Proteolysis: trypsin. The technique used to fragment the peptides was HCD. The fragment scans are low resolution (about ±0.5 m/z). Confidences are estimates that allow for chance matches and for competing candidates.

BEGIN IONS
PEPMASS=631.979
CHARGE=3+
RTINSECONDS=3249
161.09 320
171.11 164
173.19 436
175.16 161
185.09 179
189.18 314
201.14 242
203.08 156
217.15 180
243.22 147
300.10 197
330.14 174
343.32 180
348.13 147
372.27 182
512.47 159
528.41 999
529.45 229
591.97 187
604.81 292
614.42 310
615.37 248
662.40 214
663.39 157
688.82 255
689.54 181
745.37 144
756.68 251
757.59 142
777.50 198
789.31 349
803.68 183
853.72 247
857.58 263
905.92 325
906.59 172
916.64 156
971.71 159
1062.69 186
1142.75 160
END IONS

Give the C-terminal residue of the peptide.
R, arginine.

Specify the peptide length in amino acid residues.
Its length is 17 residues.

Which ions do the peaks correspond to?
y_1 +R	175.16
y_4 +PQK	528.41
y_7 +TLD	857.58
y_10 +GDL	1142.75
y_12^2 +SM(+15.99)	688.82
y_13^2 +L	745.37
y_14^2 +S	789.31
y_15^2 +E	853.72
b_2 +TS	189.18
b_2-H2O	171.11
b_3-H2O	300.10
a_2	161.09
y_4 iso1	529.45

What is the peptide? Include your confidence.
{"TSESLSM(+15.99)GDLTLDPQKR": 0.99}